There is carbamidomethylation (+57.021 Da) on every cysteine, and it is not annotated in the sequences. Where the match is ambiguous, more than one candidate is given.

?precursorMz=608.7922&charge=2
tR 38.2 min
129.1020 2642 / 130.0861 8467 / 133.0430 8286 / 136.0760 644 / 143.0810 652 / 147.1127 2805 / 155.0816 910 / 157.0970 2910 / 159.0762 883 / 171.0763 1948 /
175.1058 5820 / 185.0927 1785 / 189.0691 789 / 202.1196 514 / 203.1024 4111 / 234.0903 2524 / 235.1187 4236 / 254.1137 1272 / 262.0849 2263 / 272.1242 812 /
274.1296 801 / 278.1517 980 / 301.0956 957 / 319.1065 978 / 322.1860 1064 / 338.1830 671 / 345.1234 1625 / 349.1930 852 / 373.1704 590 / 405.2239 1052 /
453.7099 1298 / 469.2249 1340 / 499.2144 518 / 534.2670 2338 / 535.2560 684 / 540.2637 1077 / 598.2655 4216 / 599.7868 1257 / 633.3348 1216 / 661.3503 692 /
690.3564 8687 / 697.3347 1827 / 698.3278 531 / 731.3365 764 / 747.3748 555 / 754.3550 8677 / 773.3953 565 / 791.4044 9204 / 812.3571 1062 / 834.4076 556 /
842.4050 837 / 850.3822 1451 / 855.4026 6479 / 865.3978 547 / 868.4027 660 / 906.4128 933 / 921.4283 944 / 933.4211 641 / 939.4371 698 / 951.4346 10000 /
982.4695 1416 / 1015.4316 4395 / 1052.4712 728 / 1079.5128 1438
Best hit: HPGINYADAMK
Certainty: near certain, 99%
Molecular formula: C53H81N15O16S; Precursor mass error: -0.7 ppm; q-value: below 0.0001; Species: Cupriavidus metallidurans; Measured neutral mass: 1215.570 Da; Order not fixed by the main ion series: G3-I4, A7-D8
Labelled peaks: y1 = 147.1127, y2 = 278.1517, y3 = 349.1930, y5 = 535.2560, y6 = 698.3278, y7 = 812.3571, y9 = 982.4695, y10 = 1079.5128, y10++ = 540.2637, b2 = 235.1187, b4 = 405.2239, b8 = 868.4027, b9 = 939.4371, y1-H2O = 129.1020, y1-NH3 = 130.0861, b3-H2O = 274.1296, b8-H2O = 850.3822, b9-H2O = 921.4283, b10-H2O = 1052.4712, p-H2O++ = 599.7868, imm(Y) = 136.0760
Another precursor seems to contribute: TTCTGVEM[+15.9949]FR/2 at m/z 609.27, with b2 = 203.1024, y2 = 322.1860, y3 = 469.2249, y4 = 598.2655, y5 = 697.3347, y6 = 754.3550, y7 = 855.4026, y8 = 1015.4316

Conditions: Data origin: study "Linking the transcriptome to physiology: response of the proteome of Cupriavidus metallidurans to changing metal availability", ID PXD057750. Biological source: Cupriavidus metallidurans CH34. Peptides were produced with trypsin as the protease. The fragmentation method was HCD, and the measurements were made on Orbitrap Exploris 480.